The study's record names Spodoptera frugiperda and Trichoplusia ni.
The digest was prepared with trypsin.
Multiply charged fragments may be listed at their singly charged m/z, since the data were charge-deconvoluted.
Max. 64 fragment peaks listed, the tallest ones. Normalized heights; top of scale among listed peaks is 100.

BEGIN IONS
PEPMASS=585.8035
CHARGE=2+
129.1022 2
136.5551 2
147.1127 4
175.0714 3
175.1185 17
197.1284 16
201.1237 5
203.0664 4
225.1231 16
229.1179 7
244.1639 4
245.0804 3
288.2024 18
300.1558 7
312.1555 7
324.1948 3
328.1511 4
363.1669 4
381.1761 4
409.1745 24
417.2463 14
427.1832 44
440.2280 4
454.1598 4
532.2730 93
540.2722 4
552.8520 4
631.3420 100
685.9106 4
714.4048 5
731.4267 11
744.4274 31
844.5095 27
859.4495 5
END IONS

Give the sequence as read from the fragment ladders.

The uncharged mass of the precursor at m/z 585.8035 (2+) is 1169.592 Da.

y ions in order from the C-terminus, measured from water plus a proton (19.018):
y1 175.1185: +156.1007 = R
y2 288.2024: +113.0839 = L/I
y3 417.2463: +129.0439 = E
y4 532.2730: +115.0267 = D
y5 631.3420: +99.0690 = V
y6 744.4274: +113.0854 = L/I
y7 859.4495: +115.0221 = D
MH+ exceeds the last y ion by 311.15, corresponding to a gap that this step does not resolve

Reading from the N-terminal end, the b series starts at a proton (1.007):
b ion 225.1231: +224.1158 = a gap that this step does not resolve
b ion 312.1555: +87.0324 = S
b ion 427.1832: +115.0277 = D
b ion 540.2722: +113.0890 = L/I

Sequence with mass gaps: [gap 224.1158]SDLVDELR. L is written for L/I.

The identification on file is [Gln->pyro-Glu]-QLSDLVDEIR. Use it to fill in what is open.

Gap 224.1158 -> [Gln->pyro-Glu]-QL (224.116)
Total: 1169.593 Da calculated, 1169.592 Da from the precursor.

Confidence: 99%
Peak assignments: [(175.1185, "y1"), (288.2024, "y2"), (417.2463, "y3"), (532.2730, "y4"), (631.3420, "y5"), (744.4274, "y6"), (859.4495, "y7"), (225.1231, "b2"), (312.1555, "b3"), (427.1832, "b4"), (540.2722, "b5"), (409.1745, "b4-H2O"), (197.1284, "a2"), (175.0714, "SD-CO internal"), (201.1237, "LS internal"), (203.0664, "SD internal"), (229.1179, "DL internal")]